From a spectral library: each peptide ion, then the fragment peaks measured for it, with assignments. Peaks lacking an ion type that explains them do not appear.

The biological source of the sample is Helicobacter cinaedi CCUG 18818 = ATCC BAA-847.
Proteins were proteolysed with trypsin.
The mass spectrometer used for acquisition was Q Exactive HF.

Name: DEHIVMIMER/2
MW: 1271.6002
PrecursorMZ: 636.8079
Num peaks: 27
110.07 42 imm(H)
158.09 3 y_1-17
175.12 18 y_1
217.08 7 a_2
223.16 19 internal-HI-28
231.12 3 internal-VM
249.10 7 internal-EH-18
251.15 12 internal-HI
261.09 2 internal-ME
267.11 10 internal-EH
287.14 3 y_2-17
344.20 5 internal-IVM
364.12 20 b_3-18
380.19 2 internal-EHI
382.14 63 b_3
418.17 7 y_3-17
435.20 6 y_3
467.22 4 a_4
495.22 13 b_4
514.77 10 y_8(2+)
548.29 9 y_4
594.28 5 b_5
679.33 34 y_5
725.33 3 b_6
778.39 100 y_6
891.48 57 y_7
1028.54 6 y_8
Probability: 0.99